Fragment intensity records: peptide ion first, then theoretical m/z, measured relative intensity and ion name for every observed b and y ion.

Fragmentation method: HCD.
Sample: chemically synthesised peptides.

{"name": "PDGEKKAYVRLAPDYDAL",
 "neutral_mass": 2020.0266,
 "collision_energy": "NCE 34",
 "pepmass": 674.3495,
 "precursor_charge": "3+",
 "ms2": [[132.102, 96, "y1"], [203.139, 46, "y2"], [213.087, 53, "b2"], [270.108, 27, "b3"], [328.174, 3, "b6 2+"], [363.693, 3, "b7 2+"], [399.151, 46, "b4"], [527.246, 20, "b5"], [572.809, 12, "b10 2+"], [629.351, 10, "b11 2+"], [655.341, 11, "b6"], [664.870, 66, "b12 2+"], [713.396, 7, "b13 2+"], [726.378, 9, "b7"], [770.910, 100, "b14 2+"], [852.441, 16, "b15 2+"], [889.441, 5, "b8"], [909.955, 73, "b16 2+"], [945.473, 13, "b17 2+"], [988.510, 3, "b9"], [1328.732, 9, "b12"]]}

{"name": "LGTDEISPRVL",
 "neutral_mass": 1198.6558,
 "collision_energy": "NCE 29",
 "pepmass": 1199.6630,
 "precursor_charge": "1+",
 "ms2": [[387.187, 1, "b4"], [484.324, 22, "y4"], [516.230, 7, "b5"], [571.356, 8, "y5"], [629.314, 3, "b6"], [684.440, 36, "y6"], [716.346, 6, "b7"], [813.483, 100, "y7"], [928.510, 3, "y8"], [969.500, 18, "b9"], [1029.557, 3, "y9"], [1068.568, 11, "b10"], [1086.579, 32, "y10"]]}

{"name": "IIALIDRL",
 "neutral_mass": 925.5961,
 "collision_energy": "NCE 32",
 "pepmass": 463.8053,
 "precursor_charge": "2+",
 "ms2": [[227.175, 17, "b2"], [288.203, 10, "y2"], [298.213, 7, "b3"], [403.230, 6, "y3"], [516.314, 16, "y4"], [629.398, 17, "y5"], [700.435, 100, "y6"], [813.519, 12, "y7"]]}

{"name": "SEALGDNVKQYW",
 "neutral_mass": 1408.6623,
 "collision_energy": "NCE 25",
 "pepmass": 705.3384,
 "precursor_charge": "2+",
 "ms2": [[205.097, 50, "y1"], [217.082, 49, "b2"], [288.119, 100, "b3"], [368.160, 33, "y2"], [401.203, 17, "b4"], [458.225, 4, "b5"], [496.219, 5, "y3"], [521.762, 10, "b10 2+"], [561.783, 9, "y9 2+"], [573.251, 4, "b6"], [597.301, 15, "y10 2+"], [603.293, 9, "b11 2+"], [624.314, 30, "y4"], [687.294, 5, "b7"], [723.382, 7, "y5"], [786.363, 18, "b8"], [837.425, 11, "y6"], [914.458, 9, "b9"], [952.452, 13, "y7"], [1009.474, 90, "y8"], [1042.516, 44, "b10"], [1122.558, 26, "y9"], [1193.595, 19, "y10"], [1205.580, 50, "b11"]]}

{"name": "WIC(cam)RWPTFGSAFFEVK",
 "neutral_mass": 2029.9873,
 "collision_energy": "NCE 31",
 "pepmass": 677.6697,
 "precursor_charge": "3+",
 "ms2": [[147.113, 21, "y1"], [246.181, 29, "y2"], [300.171, 10, "b2"], [375.224, 9, "y3"], [401.694, 3, "b5 2+"], [450.221, 2, "b6 2+"], [522.292, 14, "y4"], [615.314, 2, "y11 2+"], [616.302, 18, "b4"], [669.361, 21, "y5"], [740.398, 9, "y6"], [802.382, 12, "b5"], [827.430, 16, "y7"], [866.419, 100, "y14 2+"], [884.451, 50, "y8"], [922.961, 38, "y15 2+"], [1000.482, 13, "b7"], [1031.520, 30, "y9"], [1132.567, 10, "y10"], [1229.620, 9, "y11"]]}

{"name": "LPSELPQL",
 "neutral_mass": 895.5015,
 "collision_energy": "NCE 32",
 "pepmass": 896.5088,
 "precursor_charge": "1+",
 "ms2": [[211.144, 9, "b2"], [260.160, 8, "y2"], [298.176, 5, "b3"], [357.213, 100, "y3"], [427.219, 86, "b4"], [470.297, 10, "y4"], [540.303, 42, "b5"], [637.356, 2, "b6"], [765.414, 5, "b7"], [783.425, 5, "y7"]]}

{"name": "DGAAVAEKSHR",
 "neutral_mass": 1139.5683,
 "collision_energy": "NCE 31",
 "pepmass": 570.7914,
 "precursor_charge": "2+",
 "ms2": [[173.056, 13, "b2"], [175.119, 32, "y1"], [244.093, 51, "b3"], [312.178, 9, "y2"], [315.130, 56, "b4"], [364.196, 14, "y6 2+"], [399.210, 23, "y3"], [413.730, 31, "y7 2+"], [414.198, 11, "b5"], [449.249, 38, "y8 2+"], [484.767, 11, "y9 2+"], [485.235, 3, "b6"], [513.278, 42, "y10 2+"], [527.305, 27, "y4"], [656.347, 32, "y5"], [727.385, 100, "y6"], [826.453, 37, "y7"], [897.490, 15, "y8"]]}

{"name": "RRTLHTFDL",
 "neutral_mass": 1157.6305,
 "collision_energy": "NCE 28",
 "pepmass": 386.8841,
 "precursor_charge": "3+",
 "ms2": [[132.102, 21, "y1"], [247.129, 11, "y2"], [332.704, 26, "b5 2+"], [383.228, 21, "b6 2+"], [456.762, 18, "b7 2+"], [514.275, 100, "b8 2+"], [527.341, 1, "b4"]]}

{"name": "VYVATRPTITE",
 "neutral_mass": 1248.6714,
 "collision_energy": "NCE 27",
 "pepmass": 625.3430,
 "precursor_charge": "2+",
 "ms2": [[148.060, 10, "y1"], [249.108, 31, "y2"], [263.139, 70, "b2"], [362.207, 14, "b3"], [433.245, 3, "b4"], [494.277, 3, "y9 2+"], [551.816, 2, "b10 2+"], [560.293, 9, "y5"], [575.809, 2, "y10 2+"], [690.393, 13, "b6"], [716.394, 7, "y6"], [817.441, 25, "y7"], [888.494, 77, "b8"], [987.547, 100, "y9"], [1001.578, 25, "b9"], [1102.625, 7, "b10"], [1150.610, 9, "y10"]]}

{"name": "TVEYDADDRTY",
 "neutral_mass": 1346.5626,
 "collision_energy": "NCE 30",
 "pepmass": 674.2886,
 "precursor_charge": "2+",
 "ms2": [[182.081, 3, "y1"], [201.123, 69, "b2"], [283.129, 4, "y2"], [330.166, 32, "b3"], [439.230, 8, "y3"], [554.257, 23, "y4"], [669.284, 19, "y5"], [740.321, 31, "y6"], [855.348, 47, "y7"], [1018.411, 63, "y8"], [1147.454, 100, "y9"]]}